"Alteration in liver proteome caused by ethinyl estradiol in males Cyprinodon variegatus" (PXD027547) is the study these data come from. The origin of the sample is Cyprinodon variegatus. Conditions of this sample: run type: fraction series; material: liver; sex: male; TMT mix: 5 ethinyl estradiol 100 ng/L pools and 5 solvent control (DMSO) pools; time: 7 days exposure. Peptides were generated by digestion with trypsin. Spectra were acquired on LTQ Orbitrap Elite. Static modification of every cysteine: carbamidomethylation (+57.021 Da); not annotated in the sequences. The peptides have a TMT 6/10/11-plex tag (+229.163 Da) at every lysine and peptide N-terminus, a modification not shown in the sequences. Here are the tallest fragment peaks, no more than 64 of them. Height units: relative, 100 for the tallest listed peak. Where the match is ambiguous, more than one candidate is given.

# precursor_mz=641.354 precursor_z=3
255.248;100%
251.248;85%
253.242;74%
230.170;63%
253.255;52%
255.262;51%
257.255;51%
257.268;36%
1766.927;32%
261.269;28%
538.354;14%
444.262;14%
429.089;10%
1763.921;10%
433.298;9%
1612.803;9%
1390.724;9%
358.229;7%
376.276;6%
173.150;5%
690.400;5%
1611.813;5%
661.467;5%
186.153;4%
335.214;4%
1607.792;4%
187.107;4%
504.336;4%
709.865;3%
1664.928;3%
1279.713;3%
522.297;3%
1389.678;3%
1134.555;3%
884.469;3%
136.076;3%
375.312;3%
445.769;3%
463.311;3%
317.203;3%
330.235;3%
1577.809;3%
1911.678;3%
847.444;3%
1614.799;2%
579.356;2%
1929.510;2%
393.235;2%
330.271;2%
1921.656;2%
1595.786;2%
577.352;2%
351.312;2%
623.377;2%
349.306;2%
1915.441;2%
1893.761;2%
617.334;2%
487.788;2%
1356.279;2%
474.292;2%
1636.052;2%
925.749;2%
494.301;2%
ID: GSGKGEEEGEAGK, probability 90%
Monoisotopic mass: 1921.0361 Da | Intensity explained: 12% | Backbone bonds with an ion: 6 of 12 | Measured neutral mass: 1921.040 Da
What each peak is: cleaved tag at 230.170, y1+ at 376.276, y2+ at 433.298, b6++ at 487.788, y3+ at 504.336, y5+ at 690.400, b10++ at 709.865, y9+ at 1134.555